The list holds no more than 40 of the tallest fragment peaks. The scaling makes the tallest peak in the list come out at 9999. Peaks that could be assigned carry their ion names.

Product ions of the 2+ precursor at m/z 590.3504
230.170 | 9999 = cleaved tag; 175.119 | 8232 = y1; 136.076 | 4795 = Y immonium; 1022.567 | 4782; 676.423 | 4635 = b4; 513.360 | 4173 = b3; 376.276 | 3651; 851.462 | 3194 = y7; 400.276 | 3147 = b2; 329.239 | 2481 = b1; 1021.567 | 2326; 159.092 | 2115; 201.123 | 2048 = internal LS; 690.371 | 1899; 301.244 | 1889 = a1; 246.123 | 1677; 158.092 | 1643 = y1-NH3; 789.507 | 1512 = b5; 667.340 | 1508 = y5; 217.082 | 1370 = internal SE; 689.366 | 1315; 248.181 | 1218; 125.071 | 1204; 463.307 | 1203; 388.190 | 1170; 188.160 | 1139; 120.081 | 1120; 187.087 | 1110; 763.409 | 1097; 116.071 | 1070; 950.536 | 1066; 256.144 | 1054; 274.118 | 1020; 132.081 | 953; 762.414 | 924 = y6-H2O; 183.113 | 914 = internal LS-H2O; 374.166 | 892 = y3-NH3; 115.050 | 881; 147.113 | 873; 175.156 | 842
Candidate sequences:
1) [+229.1629]-VAIYLSER, 99%
Chemical formula: C51[13C]4H91N12[15N]O15
Mass error: +0.0 ppm
Intensity explained: 61%
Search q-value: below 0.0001

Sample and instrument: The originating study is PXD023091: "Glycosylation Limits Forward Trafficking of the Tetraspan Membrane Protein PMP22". The sample material stems from Homo sapiens. Experimental condition: strain: HEK293; material: cell lysate; treatment: anti-myc co-immunoprecipitation (PMP22 bait); extract: anti-myc immunoprecipitate; method: TMT 6-plex, MudPIT LC-MS/MS. Digested with trypsin. Fragmentation mode: HCD.